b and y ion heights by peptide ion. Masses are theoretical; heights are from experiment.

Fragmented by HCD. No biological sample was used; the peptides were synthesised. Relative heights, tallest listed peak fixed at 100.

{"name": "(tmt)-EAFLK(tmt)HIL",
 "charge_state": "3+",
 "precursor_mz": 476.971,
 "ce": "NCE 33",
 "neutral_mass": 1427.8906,
 "ions": {"245.1860": [3, "y2"],"359.2128": [2, "b1"],"382.2449": [3, "y3"],"430.2499": [3, "b2"],"524.3338": [100, "b5(2+)"],"577.3184": [8, "b3"],"592.8632": [48, "b6(2+)"],"690.4024": [2, "b4"],"739.5027": [1, "y4"]}}

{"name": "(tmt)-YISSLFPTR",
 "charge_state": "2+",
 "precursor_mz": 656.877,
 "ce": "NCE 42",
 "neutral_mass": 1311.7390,
 "ions": {"175.1190": [100, "y1"],"276.1666": [5, "y2"],"373.2194": [40, "y3"],"393.2336": [84, "b1"],"506.3176": [29, "b2"],"520.2878": [16, "y4"],"593.3496": [27, "b3"],"633.3719": [8, "y5"],"680.3817": [78, "b4"],"720.4039": [9, "y6"],"793.4657": [53, "b5"],"807.4359": [26, "y7"],"920.5200": [25, "y8"],"940.5341": [21, "b6"]}}

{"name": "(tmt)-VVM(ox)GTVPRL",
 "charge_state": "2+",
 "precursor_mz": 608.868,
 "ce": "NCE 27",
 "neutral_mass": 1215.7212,
 "ions": {"329.2386": [100, "b1"],"385.2558": [35, "y3"],"428.3070": [40, "b2"],"484.3242": [16, "y4"],"543.3206": [85, "b8(2+)"],"575.3424": [19, "b3"],"642.3933": [21, "y6"],"733.4116": [16, "b5"],"789.4287": [16, "y7"],"832.4800": [79, "b6"],"888.4971": [53, "y8"]}}

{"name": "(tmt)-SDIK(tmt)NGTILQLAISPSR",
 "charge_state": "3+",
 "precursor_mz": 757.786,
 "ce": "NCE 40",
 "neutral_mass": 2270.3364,
 "ions": {"175.1190": [39, "y1"],"317.2022": [14, "b1"],"359.2037": [28, "y3"],"432.2292": [88, "b2"],"446.2358": [30, "y4"],"451.7892": [14, "b4(2+)"],"508.8107": [15, "b5(2+)"],"537.3214": [29, "b6(2+)"],"545.3132": [20, "b3"],"559.3198": [17, "y5"],"587.8452": [100, "b7(2+)"],"599.8613": [10, "y11(2+)"],"644.3873": [68, "b8(2+)"],"700.9293": [59, "b9(2+)"],"743.4410": [36, "y7"],"764.9586": [68, "b10(2+)"],"821.5006": [15, "b11(2+)"],"857.0192": [11, "b12(2+)"],"864.0225": [4, "y14(2+)"],"871.4996": [29, "y8"],"920.5645": [9, "y15(2+)"],"984.5837": [23, "y9"],"1049.1196": [8, "b16(2+)"],"1097.6677": [10, "y10"],"1174.6832": [4, "b7"],"1198.7155": [6, "y11"],"1255.7368": [10, "y12"],"1369.7798": [10, "y13"]}}

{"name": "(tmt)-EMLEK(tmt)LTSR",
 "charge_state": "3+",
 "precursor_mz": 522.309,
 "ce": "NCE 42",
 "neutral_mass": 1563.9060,
 "ions": {"175.1190": [99, "y1"],"262.1510": [23, "y2"],"359.2128": [100, "b1"],"363.1987": [18, "y3"],"417.2740": [14, "y5(2+)"],"476.2827": [17, "y4"],"481.7953": [4, "y6(2+)"],"490.2533": [86, "b2"],"538.3373": [4, "y7(2+)"],"545.3226": [61, "b5(2+)"],"601.8646": [6, "b6(2+)"],"603.3373": [55, "b3"],"603.8575": [14, "y8(2+)"],"732.3799": [62, "b4"],"833.5406": [4, "y5"],"962.5832": [7, "y6"],"1075.6672": [4, "y7"],"1206.7078": [8, "y8"]}}

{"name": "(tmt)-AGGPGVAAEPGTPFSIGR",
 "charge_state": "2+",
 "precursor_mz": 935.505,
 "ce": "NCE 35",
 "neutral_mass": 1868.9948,
 "ions": {"175.1190": [15, "y1"],"232.1404": [7, "y2"],"301.2073": [28, "b1"],"345.2245": [5, "y3"],"358.2288": [21, "b2"],"415.2502": [32, "b3"],"432.2565": [6, "y4"],"512.3030": [3, "b4"],"569.3245": [24, "b5"],"579.3250": [2, "y5"],"668.3929": [35, "b6"],"676.3777": [24, "y6"],"739.4300": [31, "b7"],"777.4254": [1, "y7"],"810.4671": [27, "b8"],"834.4468": [3, "y8"],"931.4996": [100, "y9"],"939.5097": [67, "b9"],"1036.5625": [2, "b10"],"1060.5422": [11, "y10"],"1093.5840": [5, "b11"],"1131.5793": [16, "y11"],"1194.6316": [12, "b12"],"1202.6165": [31, "y12"],"1301.6848": [5, "y13"],"1358.7063": [4, "y14"],"1438.7528": [2, "b14"],"1455.7590": [20, "y15"],"1512.7805": [10, "y16"],"1525.7848": [3, "b15"],"1569.8020": [22, "y17"],"1695.8904": [7, "b17"]}}

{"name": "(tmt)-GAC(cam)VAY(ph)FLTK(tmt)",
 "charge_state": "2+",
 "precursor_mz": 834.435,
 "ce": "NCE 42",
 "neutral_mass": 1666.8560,
 "ions": {"287.1917": [54, "b1"],"358.2288": [51, "b2"],"376.2757": [100, "y1"],"477.3234": [52, "y2"],"518.2595": [100, "b3"],"590.4075": [26, "y3"],"617.3278": [60, "b4"],"688.3650": [84, "b5"],"737.4759": [23, "y4"],"931.3946": [39, "b6"],"980.5056": [8, "y5"],"1078.4630": [17, "b7"],"1191.5471": [7, "b8"]}}